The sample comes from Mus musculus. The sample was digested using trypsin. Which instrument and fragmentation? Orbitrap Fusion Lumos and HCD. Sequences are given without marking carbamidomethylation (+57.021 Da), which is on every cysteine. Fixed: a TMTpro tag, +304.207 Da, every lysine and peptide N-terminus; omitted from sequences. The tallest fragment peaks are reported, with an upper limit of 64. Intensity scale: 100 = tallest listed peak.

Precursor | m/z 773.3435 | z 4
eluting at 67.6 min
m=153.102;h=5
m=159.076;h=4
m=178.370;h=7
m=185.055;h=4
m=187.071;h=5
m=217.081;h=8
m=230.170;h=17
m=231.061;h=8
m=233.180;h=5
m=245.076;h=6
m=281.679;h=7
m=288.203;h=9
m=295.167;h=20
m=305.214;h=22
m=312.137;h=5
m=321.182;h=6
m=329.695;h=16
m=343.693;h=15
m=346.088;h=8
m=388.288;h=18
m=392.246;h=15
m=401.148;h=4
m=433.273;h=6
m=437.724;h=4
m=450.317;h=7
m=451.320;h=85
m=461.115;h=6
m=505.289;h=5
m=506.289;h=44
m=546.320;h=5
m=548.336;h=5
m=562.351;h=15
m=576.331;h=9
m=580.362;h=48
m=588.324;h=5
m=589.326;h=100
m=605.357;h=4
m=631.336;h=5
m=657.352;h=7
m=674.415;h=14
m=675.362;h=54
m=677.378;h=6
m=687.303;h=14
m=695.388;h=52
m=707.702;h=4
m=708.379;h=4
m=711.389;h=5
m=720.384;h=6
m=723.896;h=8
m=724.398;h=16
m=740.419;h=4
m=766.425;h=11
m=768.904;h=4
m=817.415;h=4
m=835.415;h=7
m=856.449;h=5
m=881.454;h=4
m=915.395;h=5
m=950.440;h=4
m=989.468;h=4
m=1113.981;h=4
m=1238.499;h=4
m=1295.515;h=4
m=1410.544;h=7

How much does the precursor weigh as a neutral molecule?
Subtract 1.00728 from the m/z and multiply the result by 4: 3089.345 Da.

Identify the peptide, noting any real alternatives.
{"SNT(+79.97)PMGDKDDDDDDDADEK": 0.99}

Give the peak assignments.
451.320 y1 +K | 580.362 y2 +E | 695.388 y3 +D | 766.425 y4 +A | 881.454 y5 +D | 392.246 b1 +S | 506.289 b2 +N | 687.303 b3 +T(+79.97) | 915.395 b5 +PM | 562.351 y2-H2O | 281.679 y2-H2O^2 | 677.378 y3-H2O | 589.326 b3-H3PO4 | 817.415 b5-H3PO4 | 989.468 b7-H3PO4 | 711.389 b8-H3PO4^2 | 768.904 b9-H3PO4^2 | 1113.981 b15-H3PO4^2 | 159.076 internal-DA-CO | 187.071 internal-DA | 217.081 internal-DE-CO | 231.061 internal-DD | 245.076 internal-DE | 346.088 internal-DDD | 401.148 internal-PMGD | 461.115 internal-DDDD | 548.336 internal-DK | 605.357 internal-GDK | 720.384 internal-GDKD | 305.214 whole tag